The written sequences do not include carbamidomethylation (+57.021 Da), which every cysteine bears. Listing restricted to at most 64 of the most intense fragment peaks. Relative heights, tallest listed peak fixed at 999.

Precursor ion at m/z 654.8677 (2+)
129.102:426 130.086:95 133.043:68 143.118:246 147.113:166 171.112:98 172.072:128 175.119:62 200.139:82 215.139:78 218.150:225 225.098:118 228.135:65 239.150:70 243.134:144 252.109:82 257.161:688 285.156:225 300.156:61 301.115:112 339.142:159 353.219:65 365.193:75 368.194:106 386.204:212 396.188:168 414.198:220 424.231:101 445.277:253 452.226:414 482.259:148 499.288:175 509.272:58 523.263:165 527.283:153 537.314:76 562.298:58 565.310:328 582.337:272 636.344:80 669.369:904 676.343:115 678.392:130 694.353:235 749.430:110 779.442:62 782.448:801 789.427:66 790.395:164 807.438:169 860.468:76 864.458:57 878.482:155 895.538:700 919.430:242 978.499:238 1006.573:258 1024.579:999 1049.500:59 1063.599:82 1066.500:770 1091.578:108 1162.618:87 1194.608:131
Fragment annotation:
ion	m/z
y1 +K	147.113
y2 +A	218.150
y4 +NI	445.277
y5 +H	582.337
y6 +S	669.369
y7 +I	782.448
y8 +L	895.538
y9 +E	1024.579
b3 +GGG	172.072
b4 +I	285.156
b5 +E	414.198
b6 +L	527.283
b9 +ISH	864.458
b10 +N	978.499
b11 +I	1091.578
b12 +A	1162.618
y1-H2O	129.102
y1-NH3	130.086
y2-H2O	200.139
y5-NH3	565.310
y9-H2O	1006.573
b5-H2O	396.188
b6-H2O	509.272
a4	257.161
a5	386.204
a6	499.288
internal GI-CO	143.118
internal GI	171.112
internal IE-CO	215.139
internal SH	225.098
internal NI	228.135
internal IE	243.134
internal HN	252.109
internal GIE	300.156
internal SHN	339.142
internal HNI	365.193
internal ISHN	452.226
Best candidate: GGGIELISHNIAK
Reliability: confident
Molecular formula: C57H97N17O18 | Calculated mass: 1307.7197 Da | Backbone bonds with an ion: 10 of 12 | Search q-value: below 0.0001 | Residues the ladder does not order: none

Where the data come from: Sample details: organism: Cuerna striata; material: spermatostyles (pooled from several males); extract: SDS-PAGE gel slice, in-gel tryptic digest; fraction: gel slice 4. The digestion used trypsin. The data come from Orbitrap Fusion Lumos.